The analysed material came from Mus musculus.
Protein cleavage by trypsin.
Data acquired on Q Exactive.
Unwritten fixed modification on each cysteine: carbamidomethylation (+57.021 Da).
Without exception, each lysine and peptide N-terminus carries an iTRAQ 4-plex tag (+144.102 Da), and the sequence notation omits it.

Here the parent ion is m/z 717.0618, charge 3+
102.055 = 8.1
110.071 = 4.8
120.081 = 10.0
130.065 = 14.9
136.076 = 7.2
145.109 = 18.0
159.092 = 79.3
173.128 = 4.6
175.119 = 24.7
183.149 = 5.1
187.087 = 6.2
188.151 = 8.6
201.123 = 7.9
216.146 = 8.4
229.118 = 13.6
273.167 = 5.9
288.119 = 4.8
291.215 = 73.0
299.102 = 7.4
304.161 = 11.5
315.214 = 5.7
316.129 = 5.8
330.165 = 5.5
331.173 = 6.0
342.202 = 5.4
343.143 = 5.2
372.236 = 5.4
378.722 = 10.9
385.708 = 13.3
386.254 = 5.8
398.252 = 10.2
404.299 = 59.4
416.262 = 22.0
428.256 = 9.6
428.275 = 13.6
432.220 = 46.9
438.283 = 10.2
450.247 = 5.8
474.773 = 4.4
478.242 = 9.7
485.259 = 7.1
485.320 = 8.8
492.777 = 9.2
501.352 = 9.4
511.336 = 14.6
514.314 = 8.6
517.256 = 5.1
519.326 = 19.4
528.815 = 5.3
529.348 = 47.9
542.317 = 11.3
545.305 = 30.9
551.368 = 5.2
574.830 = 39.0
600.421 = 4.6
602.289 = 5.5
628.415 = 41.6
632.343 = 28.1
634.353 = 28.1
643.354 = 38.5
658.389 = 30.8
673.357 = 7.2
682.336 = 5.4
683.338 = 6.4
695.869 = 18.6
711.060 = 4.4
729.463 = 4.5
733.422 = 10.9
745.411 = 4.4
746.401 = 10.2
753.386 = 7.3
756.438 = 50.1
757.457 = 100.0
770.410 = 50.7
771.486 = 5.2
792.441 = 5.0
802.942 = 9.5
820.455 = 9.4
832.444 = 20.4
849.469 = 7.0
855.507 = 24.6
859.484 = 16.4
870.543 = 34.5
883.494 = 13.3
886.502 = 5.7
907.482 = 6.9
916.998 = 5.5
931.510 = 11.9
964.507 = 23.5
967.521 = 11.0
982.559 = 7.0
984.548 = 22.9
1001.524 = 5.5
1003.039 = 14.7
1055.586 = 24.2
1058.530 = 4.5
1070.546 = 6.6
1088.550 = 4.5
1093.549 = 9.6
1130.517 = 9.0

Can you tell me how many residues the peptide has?
Length: 18 residues.

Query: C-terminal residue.
Arginine (R).

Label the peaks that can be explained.
y1 at 175.119, y7 at 849.469, y8++ at 474.773, y10++ at 574.830, y11++ at 632.343, y13++ at 746.401, y14++ at 802.942, y15++ at 859.484, y16++ at 916.998, y17++ at 967.521, b1 at 216.146, b3 at 432.220, b4 at 545.305, b5 at 658.389, b7 at 886.502, b8 at 1001.524, b9 at 1088.550, y4-NH3 at 485.259, y6-NH3 at 745.411, y7-NH3 at 832.444, y8-NH3 at 931.510, b9-H2O at 1070.546, a1 at 188.151, precursor-H2O+++ at 711.060, int TDL at 330.165, int DLL at 342.202, immonium F at 120.081, cleaved tag at 145.109

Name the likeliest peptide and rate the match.
ATDLLLDDSLVSLFGNRR [99%]
Another precursor seems to contribute: GLTLVELWEGSSVDDIK (3+, m/z 717.06): y1 at 291.215, b2 at 315.214, y2 at 404.299, b3 at 416.262, y3 at 519.326, b4 at 529.348, b5 at 628.415, y4 at 634.353, y5 at 733.422, b6 at 757.457, y6 at 820.455, b7 at 870.543, y7 at 907.482, y8 at 964.507, y9 at 1093.549